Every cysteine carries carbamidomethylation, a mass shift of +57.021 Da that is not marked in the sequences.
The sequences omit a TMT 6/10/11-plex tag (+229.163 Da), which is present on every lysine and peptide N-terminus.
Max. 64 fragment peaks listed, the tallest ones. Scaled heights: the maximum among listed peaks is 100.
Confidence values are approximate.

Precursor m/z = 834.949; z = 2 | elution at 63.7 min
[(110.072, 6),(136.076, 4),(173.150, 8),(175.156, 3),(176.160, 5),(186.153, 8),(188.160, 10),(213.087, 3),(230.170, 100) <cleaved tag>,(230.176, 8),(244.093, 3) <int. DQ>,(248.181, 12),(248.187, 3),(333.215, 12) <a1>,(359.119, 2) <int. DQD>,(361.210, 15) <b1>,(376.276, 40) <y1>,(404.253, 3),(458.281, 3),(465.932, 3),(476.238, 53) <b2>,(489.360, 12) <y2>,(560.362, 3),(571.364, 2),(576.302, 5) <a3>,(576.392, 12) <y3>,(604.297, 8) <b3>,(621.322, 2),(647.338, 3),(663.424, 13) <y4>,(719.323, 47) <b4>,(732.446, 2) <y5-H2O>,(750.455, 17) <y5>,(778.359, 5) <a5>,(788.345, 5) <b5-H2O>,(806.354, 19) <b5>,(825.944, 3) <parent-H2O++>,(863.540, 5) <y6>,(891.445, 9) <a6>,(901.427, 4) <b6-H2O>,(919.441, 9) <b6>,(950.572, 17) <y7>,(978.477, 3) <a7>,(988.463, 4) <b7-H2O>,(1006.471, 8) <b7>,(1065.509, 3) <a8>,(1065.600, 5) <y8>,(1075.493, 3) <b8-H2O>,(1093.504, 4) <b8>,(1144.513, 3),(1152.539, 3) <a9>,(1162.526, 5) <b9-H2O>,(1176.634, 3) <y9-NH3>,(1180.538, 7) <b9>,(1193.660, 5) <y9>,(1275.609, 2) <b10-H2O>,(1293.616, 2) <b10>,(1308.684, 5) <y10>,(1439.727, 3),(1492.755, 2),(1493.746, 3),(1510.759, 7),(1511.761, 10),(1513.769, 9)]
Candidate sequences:
* MDQDSLSSSLK, probability 99%
Modifications: only the fixed ones | Monoisotopic mass: 1667.8806 Da | Intensity explained: 79% | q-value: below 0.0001 | From protein: Squalene synthase (FDFT1, P37268) | Protein positions: 31-41 | Protein's organism: Homo sapiens | Neutral mass: 1667.883 Da | Order not fixed by the main ion series: none

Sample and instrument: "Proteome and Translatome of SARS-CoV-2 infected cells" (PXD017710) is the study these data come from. Species sampled: Homo sapiens. Conditions of this sample: run type: fraction series; material: cells; fraction: 4. The protease used was trypsin. Setup: Q Exactive HF, HCD.